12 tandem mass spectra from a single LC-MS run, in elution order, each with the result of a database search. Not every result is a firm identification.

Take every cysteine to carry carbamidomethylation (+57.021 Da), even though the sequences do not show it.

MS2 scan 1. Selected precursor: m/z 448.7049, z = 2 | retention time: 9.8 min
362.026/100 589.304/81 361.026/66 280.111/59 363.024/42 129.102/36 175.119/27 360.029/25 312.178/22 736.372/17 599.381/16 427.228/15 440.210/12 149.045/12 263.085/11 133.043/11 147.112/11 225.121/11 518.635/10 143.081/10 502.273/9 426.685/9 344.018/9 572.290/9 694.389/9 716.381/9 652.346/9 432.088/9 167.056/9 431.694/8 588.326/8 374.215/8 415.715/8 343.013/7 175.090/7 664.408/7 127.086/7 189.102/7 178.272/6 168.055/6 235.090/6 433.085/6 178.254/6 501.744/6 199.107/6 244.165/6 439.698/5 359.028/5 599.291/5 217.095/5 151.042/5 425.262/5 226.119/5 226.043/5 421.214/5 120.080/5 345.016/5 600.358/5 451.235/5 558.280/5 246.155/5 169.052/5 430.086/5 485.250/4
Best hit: CFSQQAR - 99%
Source protein: Gamma-butyrobetaine dioxygenase (Bbox1, Q924Y0)
Order not shown by the fragments: none
Annotation: 175.119 [y(1)], 246.155 [y(2)], 374.215 [y(3)], 502.273 [y(4)], 589.304 [y(5)], 736.372 [y(6)], 485.250 [y(4)-NH3], 133.043 [a(1)], 280.111 [a(2)], 439.698 [p-H2O^2], 120.080 [F immonium]

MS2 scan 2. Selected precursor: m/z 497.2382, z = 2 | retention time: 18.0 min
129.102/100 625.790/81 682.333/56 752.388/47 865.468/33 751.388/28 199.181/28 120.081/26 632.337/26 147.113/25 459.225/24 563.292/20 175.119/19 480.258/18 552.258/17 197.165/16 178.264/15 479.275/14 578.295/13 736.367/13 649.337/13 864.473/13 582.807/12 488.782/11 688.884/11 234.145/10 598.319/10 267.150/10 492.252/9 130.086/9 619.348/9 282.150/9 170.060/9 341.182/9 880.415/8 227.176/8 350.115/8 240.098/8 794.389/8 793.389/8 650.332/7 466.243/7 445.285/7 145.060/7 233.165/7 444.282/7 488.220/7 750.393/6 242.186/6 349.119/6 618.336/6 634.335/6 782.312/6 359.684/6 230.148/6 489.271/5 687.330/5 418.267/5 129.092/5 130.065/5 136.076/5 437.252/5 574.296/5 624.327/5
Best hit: [Acetyl]-ASGSACTAVK - 90%
Source protein: S-methyl-5'-thioadenosine phosphorylase (Mtap, Q9CQ65)
Order not shown by the fragments: T7-V9
Annotation: 147.113 [y(1)], 418.267 [y(4)], 578.295 [y(5)], 649.337 [y(6)], 736.367 [y(7)], 793.389 [y(8)], 880.415 [y(9)], 129.102 [y(1)-H2O], 130.086 [y(1)-NH3], 359.684 [y(7)-H2O^2], 240.098 [b(3)-H2O]

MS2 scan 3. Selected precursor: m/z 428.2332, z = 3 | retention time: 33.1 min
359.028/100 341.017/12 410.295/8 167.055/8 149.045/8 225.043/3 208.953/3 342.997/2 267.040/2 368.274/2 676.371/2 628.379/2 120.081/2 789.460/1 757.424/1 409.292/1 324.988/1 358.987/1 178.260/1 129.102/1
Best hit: AQFFLGTTNKR - 60%
Annotation: 676.371 [y(6)], 789.460 [y(7)], 120.081 [F immonium]

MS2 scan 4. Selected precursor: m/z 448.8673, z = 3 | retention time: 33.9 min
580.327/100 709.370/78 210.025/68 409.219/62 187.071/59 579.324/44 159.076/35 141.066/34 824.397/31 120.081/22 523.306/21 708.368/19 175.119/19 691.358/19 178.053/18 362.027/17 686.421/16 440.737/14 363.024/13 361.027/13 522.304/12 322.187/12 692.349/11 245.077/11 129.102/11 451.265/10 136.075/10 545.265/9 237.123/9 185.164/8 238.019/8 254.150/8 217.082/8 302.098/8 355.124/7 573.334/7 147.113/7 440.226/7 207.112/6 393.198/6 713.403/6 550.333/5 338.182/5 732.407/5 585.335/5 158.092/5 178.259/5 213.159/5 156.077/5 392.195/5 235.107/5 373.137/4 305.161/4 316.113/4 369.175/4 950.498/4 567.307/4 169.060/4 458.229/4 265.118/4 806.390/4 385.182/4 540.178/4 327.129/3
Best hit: CSYELFSSHSK - 90%
Source protein: Methionine-R-sulfoxide reductase B1 (Msrb1, Q9JLC3)
Order not shown by the fragments: C1-E4, S8-S10
Annotation: 147.113 [y(1)], 458.229 [y(4)], 545.265 [y(5)], 692.349 [y(6)], 540.178 [b(4)], 129.102 [y(1)-H2O], 440.226 [y(4)-H2O], 120.081 [F immonium], 136.075 [Y immonium]
Probable co-eluting peptide: ADEGISFR, 2+, precursor 447.72. Ions: 175.119 [y(1)], 187.071 [b(2)], 316.113 [b(3)], 322.187 [y(2)], 373.137 [b(4)], 409.219 [y(3)], 522.304 [y(4)], 579.324 [y(5)], 708.368 [y(6)]

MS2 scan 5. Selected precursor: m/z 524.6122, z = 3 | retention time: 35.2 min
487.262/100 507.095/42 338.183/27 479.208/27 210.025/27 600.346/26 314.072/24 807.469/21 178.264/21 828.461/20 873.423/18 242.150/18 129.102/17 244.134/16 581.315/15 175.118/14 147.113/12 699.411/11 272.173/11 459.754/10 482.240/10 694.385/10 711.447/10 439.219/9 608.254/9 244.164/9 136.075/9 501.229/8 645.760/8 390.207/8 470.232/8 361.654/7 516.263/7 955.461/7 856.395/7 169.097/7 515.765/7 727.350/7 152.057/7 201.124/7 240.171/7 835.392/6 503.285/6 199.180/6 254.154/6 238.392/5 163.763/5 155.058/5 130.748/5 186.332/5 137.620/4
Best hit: QKAGEMVEVLPSQR - 90%
Source protein: SEC14-like protein 4 (Sec14l4, Q8R0F9)
Order not shown by the fragments: Q1-V7, S12-Q13
Annotation: 175.118 [y(1)], 390.207 [y(3)], 487.262 [y(4)], 244.134 [y(4)^2], 600.346 [y(5)], 699.411 [y(6)], 828.461 [y(7)], 873.423 [b(8)], 470.232 [y(4)-NH3], 727.350 [b(7)-NH3], 856.395 [b(8)-NH3], 955.461 [b(9)-NH3]

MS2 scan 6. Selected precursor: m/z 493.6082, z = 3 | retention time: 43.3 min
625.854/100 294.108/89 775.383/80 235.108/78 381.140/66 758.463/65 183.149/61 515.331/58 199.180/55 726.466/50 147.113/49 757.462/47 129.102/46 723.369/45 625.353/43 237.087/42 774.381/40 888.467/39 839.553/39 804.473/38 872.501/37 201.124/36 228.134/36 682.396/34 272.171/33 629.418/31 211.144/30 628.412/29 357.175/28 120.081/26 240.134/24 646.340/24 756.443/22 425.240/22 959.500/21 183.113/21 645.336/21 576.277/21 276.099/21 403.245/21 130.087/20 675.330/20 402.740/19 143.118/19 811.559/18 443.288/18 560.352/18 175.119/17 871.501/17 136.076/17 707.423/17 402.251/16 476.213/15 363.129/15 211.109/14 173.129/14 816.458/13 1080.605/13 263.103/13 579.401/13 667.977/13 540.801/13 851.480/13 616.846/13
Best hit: KNDAFVPFSIGKR - 90%
Source protein: Cytochrome P450 2A5 (Cyp2a5, P20852)
Order not shown by the fragments: K1-F5, S9-K12
Annotation: 175.119 [y(1)], 560.352 [y(5)], 707.423 [y(6)], 804.473 [y(7)], 402.740 [y(7)^2], 576.277 [b(5)], 120.081 [F immonium]

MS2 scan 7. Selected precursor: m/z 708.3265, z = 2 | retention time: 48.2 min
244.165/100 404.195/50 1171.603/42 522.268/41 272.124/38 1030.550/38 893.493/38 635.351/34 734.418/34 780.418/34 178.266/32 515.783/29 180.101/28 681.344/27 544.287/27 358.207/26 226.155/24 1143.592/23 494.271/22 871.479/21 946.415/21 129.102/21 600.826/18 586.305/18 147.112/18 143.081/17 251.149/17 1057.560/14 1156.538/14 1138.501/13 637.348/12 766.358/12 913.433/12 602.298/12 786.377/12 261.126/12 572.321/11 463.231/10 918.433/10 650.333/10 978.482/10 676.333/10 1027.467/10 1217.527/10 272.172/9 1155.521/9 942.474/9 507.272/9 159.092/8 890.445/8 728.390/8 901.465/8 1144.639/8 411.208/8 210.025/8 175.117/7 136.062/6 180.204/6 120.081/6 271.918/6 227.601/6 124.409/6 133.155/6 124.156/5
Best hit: IM[Oxidation]QNFSFQPCK - 85%
Source protein: Cytochrome P450 3A11 (Cyp3a11, Q64459)
Order not shown by the fragments: I1-M2, S6-Q8, P9-C10
Annotation: 147.112 [y(1)], 404.195 [y(3)], 766.358 [y(6)], 913.433 [y(7)], 1027.467 [y(8)], 1155.521 [y(9)], 261.126 [b(2)], 129.102 [y(1)-H2O], 1138.501 [y(9)-NH3], 120.081 [F immonium]

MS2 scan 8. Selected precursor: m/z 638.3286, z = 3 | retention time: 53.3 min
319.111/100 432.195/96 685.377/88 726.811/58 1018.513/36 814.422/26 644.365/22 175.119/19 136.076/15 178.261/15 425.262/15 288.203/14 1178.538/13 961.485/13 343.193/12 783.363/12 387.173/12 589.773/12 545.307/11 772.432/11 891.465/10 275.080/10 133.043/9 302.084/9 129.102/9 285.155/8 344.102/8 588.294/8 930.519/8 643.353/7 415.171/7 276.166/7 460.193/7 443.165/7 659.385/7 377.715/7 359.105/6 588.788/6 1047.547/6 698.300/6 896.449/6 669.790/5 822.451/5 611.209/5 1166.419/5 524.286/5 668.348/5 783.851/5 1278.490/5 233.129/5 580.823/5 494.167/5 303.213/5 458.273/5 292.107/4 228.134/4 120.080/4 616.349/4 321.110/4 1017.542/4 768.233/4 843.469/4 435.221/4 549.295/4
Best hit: ILCHMQLSSAQVEQLR - 90%
Source protein: Transmembrane 9 superfamily member 1 (Tm9sf1, Q9DBU0)
Order not shown by the fragments: I1-Q6, Q11-V12, E13-Q14
Annotation: 175.119 [y(1)], 288.203 [y(2)], 545.307 [y(4)], 772.432 [y(6)], 843.469 [y(7)], 1017.542 [y(9)], 783.363 [b(6)], 896.449 [b(7)], 377.715 [y(6)-H2O^2], 133.043 [C(cam) immonium]

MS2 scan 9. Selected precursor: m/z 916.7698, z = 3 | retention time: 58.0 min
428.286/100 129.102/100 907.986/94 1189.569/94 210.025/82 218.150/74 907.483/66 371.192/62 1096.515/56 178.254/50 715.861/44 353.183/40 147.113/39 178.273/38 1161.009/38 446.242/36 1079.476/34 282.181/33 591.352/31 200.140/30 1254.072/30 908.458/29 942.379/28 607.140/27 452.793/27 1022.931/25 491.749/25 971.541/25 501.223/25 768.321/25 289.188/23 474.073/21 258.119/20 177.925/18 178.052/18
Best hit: [Acetyl]-AKEWGYASHNGPDHWHELYPIAK - 90%
Source protein: Carbonic anhydrase 3 (Ca3, P16015)
Order not shown by the fragments: A1-K2, G5-E17, P20-I21
Annotation: 147.113 [y(1)], 218.150 [y(2)], 428.286 [y(4)], 591.352 [y(5)], 1096.515 [y(19)^2], 1189.569 [y(20)^2], 1254.072 [y(21)^2], 371.192 [b(3)], 1022.931 [b(17)^2], 1079.476 [b(18)^2], 1161.009 [b(19)^2], 129.102 [y(1)-H2O], 200.140 [y(2)-H2O], 353.183 [b(3)-H2O], 282.181 [int(PIA)]

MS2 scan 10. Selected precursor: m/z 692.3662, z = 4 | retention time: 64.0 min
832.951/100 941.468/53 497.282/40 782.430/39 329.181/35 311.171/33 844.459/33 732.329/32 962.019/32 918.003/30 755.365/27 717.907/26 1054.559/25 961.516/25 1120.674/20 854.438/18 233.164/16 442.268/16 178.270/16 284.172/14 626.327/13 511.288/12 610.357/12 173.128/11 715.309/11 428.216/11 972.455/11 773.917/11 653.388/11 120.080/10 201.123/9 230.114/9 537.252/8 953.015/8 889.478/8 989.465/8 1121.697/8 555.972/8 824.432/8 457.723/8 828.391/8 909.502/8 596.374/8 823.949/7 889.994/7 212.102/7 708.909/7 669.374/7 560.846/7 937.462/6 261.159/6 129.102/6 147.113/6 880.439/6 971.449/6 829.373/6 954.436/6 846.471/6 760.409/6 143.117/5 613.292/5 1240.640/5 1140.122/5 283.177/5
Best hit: IFNNGADLSGITEENAPLKLSQAVHK - 99%
Order not shown by the fragments: I1-F2, N3-D7, P17-L20, S21-V24
Annotation: 147.113 [y(1)], 284.172 [y(2)], 669.374 [y(6)], 1120.674 [y(10)], 560.846 [y(10)^2], 596.374 [y(11)^2], 653.388 [y(12)^2], 717.907 [y(13)^2], 782.430 [y(14)^2], 832.951 [y(15)^2], 889.478 [y(16)^2], 918.003 [y(17)^2], 961.516 [y(18)^2], 261.159 [b(2)], 732.329 [b(7)], 989.465 [b(10)], 129.102 [y(1)-H2O], 708.909 [y(13)-H2O^2], 773.917 [y(14)-NH3^2], 823.949 [y(15)-H2O^2], 824.432 [y(15)-NH3^2], 909.502 [y(17)-NH3^2], 953.015 [y(18)-NH3^2], 715.309 [b(7)-NH3], 828.391 [b(8)-NH3], 971.449 [b(10)-H2O], 972.455 [b(10)-NH3], 233.164 [a(2)], 173.128 [int(LS-CO)], 201.123 [int(LS)], 311.171 [int(LSQ-H2O)], 329.181 [int(LSQ)], 120.080 [F immonium], 962.019 [y(18)^2 iso1]

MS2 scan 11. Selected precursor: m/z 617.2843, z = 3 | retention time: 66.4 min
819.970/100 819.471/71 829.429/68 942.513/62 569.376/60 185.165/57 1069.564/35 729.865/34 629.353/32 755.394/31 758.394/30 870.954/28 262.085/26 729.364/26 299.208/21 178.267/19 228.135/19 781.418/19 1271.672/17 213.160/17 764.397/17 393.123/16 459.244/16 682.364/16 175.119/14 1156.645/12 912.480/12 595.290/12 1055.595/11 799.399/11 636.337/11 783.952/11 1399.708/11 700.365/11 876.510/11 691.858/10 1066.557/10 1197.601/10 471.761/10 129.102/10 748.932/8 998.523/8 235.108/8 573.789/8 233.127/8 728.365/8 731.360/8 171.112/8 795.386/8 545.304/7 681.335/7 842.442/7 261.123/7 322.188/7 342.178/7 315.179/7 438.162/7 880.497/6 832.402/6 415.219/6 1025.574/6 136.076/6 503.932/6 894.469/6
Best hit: M[Oxidation]NMPYMDAVVHEIQR - 85% / MNM[Oxidation]PYMDAVVHEIQR - 5%
Source protein: Cytochrome P450 2E1 (Cyp2e1, Q05421)
Order not shown by the fragments: M1-N2, P4-Y5, D7-A8, E12-Q14
Annotation (first sequence): 175.119 [y(1)], 545.304 [y(4)], 682.364 [y(5)], 880.497 [y(7)], 1066.557 [y(9)], 1197.601 [y(10)], 729.364 [y(12)^2], 262.085 [b(2)], 393.123 [b(3)], 764.397 [y(6)-NH3], 136.076 [Y immonium], 729.865 [y(12)^2 iso1]

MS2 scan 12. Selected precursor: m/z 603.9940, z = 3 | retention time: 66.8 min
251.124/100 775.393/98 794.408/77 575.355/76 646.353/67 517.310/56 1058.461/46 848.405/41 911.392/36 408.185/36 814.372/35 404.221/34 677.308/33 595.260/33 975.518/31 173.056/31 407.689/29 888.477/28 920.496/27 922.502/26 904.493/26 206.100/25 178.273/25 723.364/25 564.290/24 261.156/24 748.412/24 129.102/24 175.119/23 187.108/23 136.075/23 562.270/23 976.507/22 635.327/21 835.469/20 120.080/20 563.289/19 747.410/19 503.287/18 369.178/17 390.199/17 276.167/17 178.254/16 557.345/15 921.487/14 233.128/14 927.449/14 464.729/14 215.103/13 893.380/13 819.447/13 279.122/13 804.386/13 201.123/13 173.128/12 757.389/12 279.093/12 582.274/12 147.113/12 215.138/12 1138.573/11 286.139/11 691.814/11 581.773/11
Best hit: KIFSVPYSLEELQTR - 99%
Source protein: UDP-glucuronosyltransferase (Ugt1a6b, K9J7B2)
Order not shown by the fragments: K1-V5
Annotation: 175.119 [y(1)], 276.167 [y(2)], 404.221 [y(3)], 517.310 [y(4)], 646.353 [y(5)], 775.393 [y(6)], 888.477 [y(7)], 975.518 [y(8)], 1138.573 [y(9)], 575.355 [b(5)], 835.469 [b(7)], 922.502 [b(8)], 757.389 [y(6)-H2O], 557.345 [b(5)-H2O], 904.493 [b(8)-H2O], 120.080 [F immonium], 136.075 [Y immonium]

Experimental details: Species of origin: Mus musculus. The sample: material: liver; time: adult; extract: 80S ribosome (monosome) proteins. The enzyme used for digestion was trypsin. Instrument: Orbitrap Fusion Lumos, HCD.